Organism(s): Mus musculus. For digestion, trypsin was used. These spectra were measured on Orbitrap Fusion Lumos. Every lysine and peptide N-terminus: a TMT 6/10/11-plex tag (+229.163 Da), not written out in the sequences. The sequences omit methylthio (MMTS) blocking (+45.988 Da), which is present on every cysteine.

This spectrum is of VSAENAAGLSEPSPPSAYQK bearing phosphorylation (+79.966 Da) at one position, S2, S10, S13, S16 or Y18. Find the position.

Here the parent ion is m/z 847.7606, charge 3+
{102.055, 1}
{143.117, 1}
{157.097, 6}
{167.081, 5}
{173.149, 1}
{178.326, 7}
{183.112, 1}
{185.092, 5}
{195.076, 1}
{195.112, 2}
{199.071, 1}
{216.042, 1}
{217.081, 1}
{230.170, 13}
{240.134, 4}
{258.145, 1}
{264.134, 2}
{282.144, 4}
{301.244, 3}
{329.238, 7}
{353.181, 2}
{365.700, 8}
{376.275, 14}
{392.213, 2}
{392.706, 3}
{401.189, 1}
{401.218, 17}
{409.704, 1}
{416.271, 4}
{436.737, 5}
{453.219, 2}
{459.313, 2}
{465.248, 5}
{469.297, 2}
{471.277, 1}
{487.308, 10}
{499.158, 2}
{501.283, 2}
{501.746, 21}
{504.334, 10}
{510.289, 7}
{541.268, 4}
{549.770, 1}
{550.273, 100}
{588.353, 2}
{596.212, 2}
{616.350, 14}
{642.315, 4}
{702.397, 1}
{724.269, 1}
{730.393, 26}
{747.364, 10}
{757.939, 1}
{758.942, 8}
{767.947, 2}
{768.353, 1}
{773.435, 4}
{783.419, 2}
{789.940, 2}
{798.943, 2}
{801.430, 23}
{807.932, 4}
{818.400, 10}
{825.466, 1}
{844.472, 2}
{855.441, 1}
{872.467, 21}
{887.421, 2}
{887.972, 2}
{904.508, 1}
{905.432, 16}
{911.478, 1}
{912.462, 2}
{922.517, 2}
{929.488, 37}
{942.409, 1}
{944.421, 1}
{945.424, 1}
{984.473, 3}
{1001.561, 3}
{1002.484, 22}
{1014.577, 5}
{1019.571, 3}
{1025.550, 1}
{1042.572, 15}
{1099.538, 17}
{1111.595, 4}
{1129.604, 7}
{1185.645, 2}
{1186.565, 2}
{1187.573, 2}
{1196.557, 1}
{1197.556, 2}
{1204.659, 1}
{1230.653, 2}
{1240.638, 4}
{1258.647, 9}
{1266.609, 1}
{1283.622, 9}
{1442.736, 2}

The fragment evidence, y4++ at 409.704, y3 at 747.364 and y4 at 818.400, agrees with Y18 but not with S16. Modification at Y18 explains y6++ at 501.746, y7++ at 550.273 and y6 at 1002.484; modification at S13 does not. Take y6++ at 501.746, y7++ at 550.273 and y6 at 1002.484: this evidence fits Y18 and not S10. Localized to Y18: VSAENAAGLSEPSPPSAY[Phospho]QK.

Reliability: high, 99%
Ion assignments: 102.055 (Imm-E), 157.097 (int PS-CO), 167.081 (int PS-H2O), 185.092 (int PS), 195.112 (int PP), 199.071 (int SE-H2O), 216.042 (Imm-Y(ph)), 217.081 (int SE), 230.170 (whole tag), 240.134 (int GLS-H2O), 258.145 (int GLS), 264.134 (int PSP-H2O), 282.144 (int PSP), 301.244 (a1), 329.238 (b1), 353.181 (int PPSA), 376.275 (y1), 401.189 (y4-NH3++), 409.704 (y4++), 416.271 (b2), 453.219 (y5++), 459.313 (a3), 469.297 (b3-H2O), 487.308 (b3), 499.158 (int PSAY[Phospho]), 501.746 (y6++), 504.334 (y2), 541.268 (y7-H2O++), 550.273 (y7++), 588.353 (a4), 596.212 (int PPSAY[Phospho]), 616.350 (b4), 642.315 (y9++), 702.397 (a5), 724.269 (int PPSAY[Phospho]Q), 730.393 (b5), 747.364 (y3), 773.435 (a6), 783.419 (b6-H2O), 801.430 (b6), 818.400 (y4), 844.472 (a7), 855.441 (b7-NH3), 872.467 (b7), 887.421 (y5-H2O), 905.432 (y5), 911.478 (b8-H2O), 912.462 (b8-NH3), 929.488 (b8), 984.473 (y6-H2O), 1002.484 (y6), 1014.577 (a9), 1025.550 (b9-NH3), 1042.572 (b9), 1099.538 (y7), 1111.595 (b10-H2O), 1129.604 (b10), 1186.565 (y8), 1187.573 (y8 isotope), 1230.653 (a11), 1240.638 (b11-H2O), 1258.647 (b11), 1283.622 (y9), 1442.736 (b13)